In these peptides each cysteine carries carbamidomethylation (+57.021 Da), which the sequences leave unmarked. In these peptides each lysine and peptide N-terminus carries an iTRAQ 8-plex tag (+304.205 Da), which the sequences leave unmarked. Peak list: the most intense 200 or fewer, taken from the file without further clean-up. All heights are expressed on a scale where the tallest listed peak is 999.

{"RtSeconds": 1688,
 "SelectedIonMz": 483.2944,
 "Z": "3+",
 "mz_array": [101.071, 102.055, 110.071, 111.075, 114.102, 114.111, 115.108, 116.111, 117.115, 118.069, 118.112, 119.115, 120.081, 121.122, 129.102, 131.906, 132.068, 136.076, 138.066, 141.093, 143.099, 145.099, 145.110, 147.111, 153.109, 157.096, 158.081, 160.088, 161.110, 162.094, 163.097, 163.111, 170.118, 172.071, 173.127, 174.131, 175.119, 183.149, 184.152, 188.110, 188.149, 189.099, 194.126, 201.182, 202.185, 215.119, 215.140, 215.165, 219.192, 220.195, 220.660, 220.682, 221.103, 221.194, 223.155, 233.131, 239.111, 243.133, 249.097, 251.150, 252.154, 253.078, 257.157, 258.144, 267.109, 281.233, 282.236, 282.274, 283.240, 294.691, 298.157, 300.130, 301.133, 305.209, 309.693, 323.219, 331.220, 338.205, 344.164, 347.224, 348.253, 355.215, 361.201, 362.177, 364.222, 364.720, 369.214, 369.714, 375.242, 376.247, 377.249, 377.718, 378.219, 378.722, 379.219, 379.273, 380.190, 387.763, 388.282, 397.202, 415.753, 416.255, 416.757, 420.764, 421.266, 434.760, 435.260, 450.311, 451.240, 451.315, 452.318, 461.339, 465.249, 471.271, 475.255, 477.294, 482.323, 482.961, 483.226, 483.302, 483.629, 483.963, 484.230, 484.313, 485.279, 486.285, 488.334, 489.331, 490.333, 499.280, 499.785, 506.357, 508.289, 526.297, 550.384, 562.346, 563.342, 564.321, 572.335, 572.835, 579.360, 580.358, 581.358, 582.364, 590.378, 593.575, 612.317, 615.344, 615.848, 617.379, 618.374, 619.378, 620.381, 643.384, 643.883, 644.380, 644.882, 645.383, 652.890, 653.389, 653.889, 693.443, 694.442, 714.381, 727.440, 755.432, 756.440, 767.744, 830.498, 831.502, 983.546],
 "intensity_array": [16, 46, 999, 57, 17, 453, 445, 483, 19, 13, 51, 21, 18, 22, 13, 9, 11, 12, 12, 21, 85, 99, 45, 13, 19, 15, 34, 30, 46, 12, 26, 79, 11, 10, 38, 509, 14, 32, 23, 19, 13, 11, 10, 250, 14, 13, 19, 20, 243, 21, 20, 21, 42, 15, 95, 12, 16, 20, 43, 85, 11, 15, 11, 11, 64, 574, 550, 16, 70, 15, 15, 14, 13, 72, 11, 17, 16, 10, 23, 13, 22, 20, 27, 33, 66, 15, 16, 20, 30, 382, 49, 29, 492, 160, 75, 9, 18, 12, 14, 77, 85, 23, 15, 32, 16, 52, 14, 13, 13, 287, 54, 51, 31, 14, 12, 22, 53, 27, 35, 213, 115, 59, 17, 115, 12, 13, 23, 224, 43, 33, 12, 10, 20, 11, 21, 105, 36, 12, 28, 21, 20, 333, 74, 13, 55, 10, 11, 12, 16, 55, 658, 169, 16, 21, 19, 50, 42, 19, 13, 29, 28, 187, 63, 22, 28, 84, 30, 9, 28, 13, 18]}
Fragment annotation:
- y(1) +K, 451.315
- y(2) +E, 580.358
- y(3) +L, 693.443
- y(3) 2+, 347.224
- y(4) +H, 830.498
- y(4) 2+, 415.753
- b(1) +A, 376.247
- b(2) +I, 489.331
- b(3) +E, 618.374
- b(4) +H, 755.432
- b(4) 2+, 378.219
- b(5) 2+ +L, 434.760
- b(6) 2+ +E, 499.280
- y(2)-H2O, 562.346
- y(5)-H2O 2+, 471.271
- b(4)-H2O 2+, 369.214
- a(1), 348.253
- a(2), 461.339
- a(3), 590.378
- a(4), 727.440
- parent-H2O 3+, 477.294
- int IE-CO, 215.140
- int HL-CO, 223.155
- int EH-CO, 239.111
- int IE, 243.133
- int EH-H2O, 249.097
- int HL, 251.150
- int EH, 267.109
- int IEH-H2O, 362.177
- int IEH, 380.190
- imm(E), 102.055
- imm(H), 110.071
- tag ion, 305.209
- reporter, 114.102
- reporter, 114.111
- reporter, 115.108
- reporter, 116.111
- reporter, 117.115
- reporter, 118.112
- reporter, 119.115
- reporter, 121.122
- imm(H) isotope, 111.075
- int HL isotope, 252.154
- b(1) isotope, 377.249
- b(4) 2+ isotope, 378.722
- y(4) 2+ isotope, 416.255
- y(4) 2+ 2nd isotope, 416.757
- b(5) 2+ isotope, 435.260
- y(1) isotope, 452.318
- b(2) isotope, 490.333
- b(6) 2+ isotope, 499.785
- y(2) isotope, 581.358
- y(2) 2nd isotope, 582.364
- b(3) isotope, 619.378
- b(3) 2nd isotope, 620.381
- y(3) isotope, 694.442
- b(4) isotope, 756.440
- y(4) isotope, 831.502
Match: AIEHLEK
Match probability: 99%
Mods: only the fixed ones; Calculated monoisotopic mass: 1446.8656 Da; Error: -2.9 ppm; Bonds covered: 6 of 6; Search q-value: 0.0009; Source protein: T-complex protein 1 subunit epsilon (C7M84_020923, A0A3R7P4W6); Organism: Penaeus vannamei; Stretches of unproven order: none

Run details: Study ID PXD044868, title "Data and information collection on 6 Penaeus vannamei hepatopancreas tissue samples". The sample was prepared from Penaeus vannamei. Conditions of this sample: material: hepatopancreas; treatment: white spot syndrome virus infection; time: 12 h post infection. Proteins were proteolysed with trypsin. What were the spectra measured on? Q Exactive HF.